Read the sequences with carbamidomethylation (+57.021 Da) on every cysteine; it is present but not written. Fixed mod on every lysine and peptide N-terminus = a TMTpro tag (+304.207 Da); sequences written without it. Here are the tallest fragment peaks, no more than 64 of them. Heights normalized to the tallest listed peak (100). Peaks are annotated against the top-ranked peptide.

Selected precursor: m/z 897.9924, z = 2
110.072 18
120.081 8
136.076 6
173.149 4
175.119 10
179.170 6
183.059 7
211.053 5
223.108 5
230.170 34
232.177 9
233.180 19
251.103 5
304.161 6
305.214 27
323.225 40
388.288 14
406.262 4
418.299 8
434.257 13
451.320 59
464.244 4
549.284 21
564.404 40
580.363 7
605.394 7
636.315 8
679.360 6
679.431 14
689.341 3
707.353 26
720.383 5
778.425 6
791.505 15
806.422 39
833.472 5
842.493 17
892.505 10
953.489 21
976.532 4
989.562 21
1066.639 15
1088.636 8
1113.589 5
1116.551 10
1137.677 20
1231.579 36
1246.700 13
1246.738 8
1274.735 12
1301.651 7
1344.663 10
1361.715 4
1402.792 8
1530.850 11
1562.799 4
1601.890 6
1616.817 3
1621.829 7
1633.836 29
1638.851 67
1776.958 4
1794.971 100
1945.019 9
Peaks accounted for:
F immonium	120.081
Y immonium	136.076
whole tag	305.214
a1	406.262
b1	434.257
y1	451.320
b2	549.284
y2	564.404
b3	636.315
a4	679.360
y3	679.431
b4-H2O	689.341
b4	707.353
a5	778.425
b5	806.422
y4	842.493
b6	953.489
y5	989.562
y6	1088.636
b7	1116.551
b8	1231.579
y8	1246.700
b9	1344.663
y9	1361.715
precursor	1794.971
Candidate sequences:
1. EDSAVFYDLK (99%)
PTMs: only the fixed ones | Theoretical neutral mass: 1793.9697 Da | Precursor mass error: +0.3 ppm | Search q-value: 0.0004 | Taxon: Python bivittatus | Measured neutral mass: 1793.970 Da

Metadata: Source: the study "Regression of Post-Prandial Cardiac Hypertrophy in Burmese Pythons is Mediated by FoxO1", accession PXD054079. Source species: Python bivittatus. Sample conditions: material: heart ventricle tissue; mixed: pooled feeding timepoints (TMT multiplex). Peptides were produced with trypsin as the protease. Data were collected on Q Exactive HF-X. The software merged each recognised isotope cluster into one peak at charge 1.